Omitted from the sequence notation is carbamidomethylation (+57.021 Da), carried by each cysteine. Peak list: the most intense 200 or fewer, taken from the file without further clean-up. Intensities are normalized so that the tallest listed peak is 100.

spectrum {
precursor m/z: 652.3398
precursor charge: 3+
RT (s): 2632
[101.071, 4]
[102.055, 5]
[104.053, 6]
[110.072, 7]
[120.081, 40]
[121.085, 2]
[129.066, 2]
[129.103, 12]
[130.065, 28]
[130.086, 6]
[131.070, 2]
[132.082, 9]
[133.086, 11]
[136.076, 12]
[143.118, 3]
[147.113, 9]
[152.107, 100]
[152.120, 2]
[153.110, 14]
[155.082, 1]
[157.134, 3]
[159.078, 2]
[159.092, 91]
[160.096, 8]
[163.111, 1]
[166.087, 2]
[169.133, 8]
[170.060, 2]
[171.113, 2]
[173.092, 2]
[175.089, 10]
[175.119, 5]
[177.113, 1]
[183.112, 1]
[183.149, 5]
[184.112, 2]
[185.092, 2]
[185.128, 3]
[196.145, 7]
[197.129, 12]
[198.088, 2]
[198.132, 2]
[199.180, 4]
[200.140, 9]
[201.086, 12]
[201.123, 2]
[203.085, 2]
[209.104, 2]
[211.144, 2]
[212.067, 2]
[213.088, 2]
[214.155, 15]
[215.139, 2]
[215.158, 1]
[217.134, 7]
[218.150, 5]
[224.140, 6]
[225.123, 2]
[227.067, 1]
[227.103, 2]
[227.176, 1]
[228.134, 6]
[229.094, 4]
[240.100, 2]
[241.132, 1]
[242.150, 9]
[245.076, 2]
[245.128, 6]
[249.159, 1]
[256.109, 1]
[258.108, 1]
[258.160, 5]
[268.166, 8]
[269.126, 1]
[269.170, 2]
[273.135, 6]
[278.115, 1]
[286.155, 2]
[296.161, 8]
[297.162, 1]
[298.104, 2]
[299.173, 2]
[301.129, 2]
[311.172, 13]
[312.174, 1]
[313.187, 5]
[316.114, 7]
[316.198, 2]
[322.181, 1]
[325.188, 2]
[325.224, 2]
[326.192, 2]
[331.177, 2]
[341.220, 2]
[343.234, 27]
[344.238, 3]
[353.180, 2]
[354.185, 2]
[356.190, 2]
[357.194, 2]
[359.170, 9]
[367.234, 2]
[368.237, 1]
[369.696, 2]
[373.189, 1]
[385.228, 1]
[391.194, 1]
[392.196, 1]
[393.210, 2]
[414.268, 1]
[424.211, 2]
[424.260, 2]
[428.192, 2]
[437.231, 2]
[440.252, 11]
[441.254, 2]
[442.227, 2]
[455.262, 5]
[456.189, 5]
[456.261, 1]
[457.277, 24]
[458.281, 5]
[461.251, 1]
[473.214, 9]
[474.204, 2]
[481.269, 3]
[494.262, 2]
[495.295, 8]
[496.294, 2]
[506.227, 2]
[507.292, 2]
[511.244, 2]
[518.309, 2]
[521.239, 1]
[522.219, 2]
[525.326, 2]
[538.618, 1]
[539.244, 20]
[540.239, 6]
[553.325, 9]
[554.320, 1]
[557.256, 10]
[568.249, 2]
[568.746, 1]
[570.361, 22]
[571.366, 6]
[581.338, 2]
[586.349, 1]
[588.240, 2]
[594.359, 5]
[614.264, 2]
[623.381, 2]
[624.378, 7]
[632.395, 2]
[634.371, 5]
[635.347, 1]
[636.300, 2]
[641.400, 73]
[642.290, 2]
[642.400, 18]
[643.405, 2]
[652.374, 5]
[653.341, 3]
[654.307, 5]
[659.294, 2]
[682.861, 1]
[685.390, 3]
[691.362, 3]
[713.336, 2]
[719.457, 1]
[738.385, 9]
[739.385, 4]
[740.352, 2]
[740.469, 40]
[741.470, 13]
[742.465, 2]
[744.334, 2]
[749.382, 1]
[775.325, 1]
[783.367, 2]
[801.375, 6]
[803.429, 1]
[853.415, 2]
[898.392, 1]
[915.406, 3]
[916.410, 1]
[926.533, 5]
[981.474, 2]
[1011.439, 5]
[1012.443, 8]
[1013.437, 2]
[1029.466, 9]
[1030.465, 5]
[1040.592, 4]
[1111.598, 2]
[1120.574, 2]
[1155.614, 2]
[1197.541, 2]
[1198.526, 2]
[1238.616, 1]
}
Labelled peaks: y1 147.113, y2 343.234, y3 457.277, y4 570.361, y5 641.400, y6 740.469, y7 926.533, y8 1040.592, b2 242.150, b3 313.187, b4 442.227, b5 557.256, b6 654.307, b7 801.375, b8 915.406, b9 1029.466, y1-H2O 129.103, y1-NH3 130.086, y2-H2O 325.224, y3-NH3 440.252, y4-NH3 553.325, y5-NH3 624.378, y7-NH3 2+ 455.262, y11-NH3 2+ 691.362, b2-H2O 224.140, b2-NH3 225.123, b3-NH3 296.161, b4-H2O 424.211, b5-H2O 539.244, b5-NH3 540.239, b6-H2O 636.300, b7-H2O 783.367, b8-NH3 898.392, b9-H2O 1011.439, b9-NH3 1012.443, b10-H2O 1197.541, b10-NH3 1198.526, a1 101.071, a2 214.155, int. VA-CO 143.118, int. LA-CO 157.134, int. VA 171.113, int. AE-CO 173.092, int. DP-CO 185.092, int. LA 185.128, int. LN-CO 200.140, int. AE 201.086, int. DP 213.088, int. PF-CO 217.134, int. ED-H2O 227.067, int. LN 228.134, int. NN 229.094, int. ED 245.076, int. PF 245.128, int. WV-CO 258.160, int. NW-CO 273.135, int. WV 286.155, int. AED-H2O 298.104, int. ALN 299.173, int. NW 301.129, int. NK[+68.0262] 311.172, int. AED 316.114, int. WVA 357.194, int. PFN 359.170, int. PFNN 473.214, int. ALNK[+68.0262] 495.295, int. PFNNW 659.294, E immonium 102.055, F immonium 120.081, W immonium 159.092, F immonium 13C 121.085, W immonium 13C 160.096, a2 13C 215.158, b3-NH3 13C 297.162, int. NK[+68.0262] 13C 312.174, y2 13C 344.238, y3-NH3 13C 441.254, y3 13C 458.281, int. ALNK[+68.0262] 13C 496.294, y4 13C 571.366, y5 13C 642.400, y5 13C2 643.405, y6 13C 741.470, b8 13C 916.410, b9 13C 1030.465
Proposed peptide: QLAEDPFNNWVALNK[+68.0262]K, almost certain
Share of listed intensity explained: 62%; From protein: Small ribosomal subunit protein bS1 (rpsA, P0AG69); Protein positions: 435-450; Species: Escherichia coli; Precursor neutral mass: 1953.998 Da; Residues whose order the peaks leave open: Q1-L2

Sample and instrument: Species of origin: Escherichia coli. Sample details: material: whole-cell protein; genotype: wild type; extract: crotonyl-lysine peptide enrichment. The sample was digested using trypsin. Mass spectrometer: Q Exactive. Fragmentation method: HCD.